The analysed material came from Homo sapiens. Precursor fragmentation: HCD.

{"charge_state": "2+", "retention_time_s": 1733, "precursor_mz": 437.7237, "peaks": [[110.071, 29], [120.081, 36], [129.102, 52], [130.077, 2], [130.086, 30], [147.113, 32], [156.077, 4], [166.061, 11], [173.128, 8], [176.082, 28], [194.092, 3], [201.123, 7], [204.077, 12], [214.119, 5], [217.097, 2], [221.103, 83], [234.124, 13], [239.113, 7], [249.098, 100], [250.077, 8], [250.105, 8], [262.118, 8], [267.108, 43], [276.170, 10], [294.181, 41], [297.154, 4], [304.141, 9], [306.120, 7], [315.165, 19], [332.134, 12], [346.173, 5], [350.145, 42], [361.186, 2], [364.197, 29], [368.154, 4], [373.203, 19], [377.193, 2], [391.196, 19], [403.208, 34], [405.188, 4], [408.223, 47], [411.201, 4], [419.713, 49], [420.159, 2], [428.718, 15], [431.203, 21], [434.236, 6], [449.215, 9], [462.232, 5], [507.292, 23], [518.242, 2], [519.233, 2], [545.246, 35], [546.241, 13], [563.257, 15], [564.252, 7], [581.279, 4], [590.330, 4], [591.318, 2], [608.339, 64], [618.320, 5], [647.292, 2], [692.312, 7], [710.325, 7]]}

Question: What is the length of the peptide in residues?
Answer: It has 7 residues.

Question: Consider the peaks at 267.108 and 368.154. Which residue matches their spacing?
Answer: Here the gap is 101.046, a match for threonine (T) with its residue mass of 101.048.

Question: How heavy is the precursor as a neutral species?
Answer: Neutral mass = 2 × (m/z − 1.00728) = 873.433 Da.

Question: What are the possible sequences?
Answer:
#1 EHTVNFK	0.99

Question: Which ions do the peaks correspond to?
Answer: {"imm H": 110.071, "imm F": 120.081, "y1-H2O": 129.102, "y1-NH3": 130.086, "y1": 147.113, "TV-CO internal": 173.128, "TV internal": 201.123, "VN internal": 214.119, "NF-CO internal": 234.124, "a2": 239.113, "b2-H2O": 249.098, "NF internal": 262.118, "b2": 267.108, "y2-H2O": 276.170, "y2": 294.181, "TVN-H2O internal": 297.154, "TVN internal": 315.165, "b3-H2O": 350.145, "VNF internal": 361.186, "y6-H2O++": 364.197, "b3": 368.154, "y6++": 373.203, "y3-NH3": 391.196, "y3": 408.223, "p-H2O++": 428.718, "b4-H2O": 449.215, "TVNF internal": 462.232, "y4": 507.292, "b5-H2O": 563.257, "y5-H2O": 590.330, "y5-NH3": 591.318, "y5": 608.339, "b6-H2O": 710.325}

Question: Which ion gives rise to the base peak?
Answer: m/z 249.098 = b2-H2O; the first 2 residues (EH), charge 1+ after loss of water.